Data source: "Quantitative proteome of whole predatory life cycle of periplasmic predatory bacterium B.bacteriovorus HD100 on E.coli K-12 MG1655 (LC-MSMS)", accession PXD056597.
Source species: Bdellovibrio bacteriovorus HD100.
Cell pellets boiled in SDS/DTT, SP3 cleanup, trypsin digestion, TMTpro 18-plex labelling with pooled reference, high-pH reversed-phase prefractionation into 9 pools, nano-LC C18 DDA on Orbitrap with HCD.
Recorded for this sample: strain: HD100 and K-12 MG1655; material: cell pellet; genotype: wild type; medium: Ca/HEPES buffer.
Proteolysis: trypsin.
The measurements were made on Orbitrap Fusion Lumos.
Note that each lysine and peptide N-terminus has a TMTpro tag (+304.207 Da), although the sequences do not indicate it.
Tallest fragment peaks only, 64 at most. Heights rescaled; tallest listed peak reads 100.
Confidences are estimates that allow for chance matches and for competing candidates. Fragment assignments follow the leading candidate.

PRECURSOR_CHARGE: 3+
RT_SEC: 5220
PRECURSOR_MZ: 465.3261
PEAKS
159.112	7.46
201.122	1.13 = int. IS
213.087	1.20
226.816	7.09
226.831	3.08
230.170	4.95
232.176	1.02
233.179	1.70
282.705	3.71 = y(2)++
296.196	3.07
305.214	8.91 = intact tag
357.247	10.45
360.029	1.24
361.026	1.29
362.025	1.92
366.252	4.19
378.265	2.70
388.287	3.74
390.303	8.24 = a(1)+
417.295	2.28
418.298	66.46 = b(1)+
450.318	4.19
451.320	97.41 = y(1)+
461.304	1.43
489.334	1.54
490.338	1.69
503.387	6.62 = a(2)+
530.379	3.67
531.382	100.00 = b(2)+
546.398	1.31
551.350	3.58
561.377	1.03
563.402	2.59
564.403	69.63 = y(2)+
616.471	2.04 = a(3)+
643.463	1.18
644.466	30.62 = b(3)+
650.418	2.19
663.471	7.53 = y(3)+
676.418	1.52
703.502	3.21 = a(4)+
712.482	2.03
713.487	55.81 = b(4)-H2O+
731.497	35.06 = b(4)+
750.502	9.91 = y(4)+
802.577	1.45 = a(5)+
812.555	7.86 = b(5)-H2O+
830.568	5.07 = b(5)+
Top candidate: LIISVLK, low; LILSVIK, very low
These differ only by I and L, which have the same mass.
Observed mass: 1392.956 Da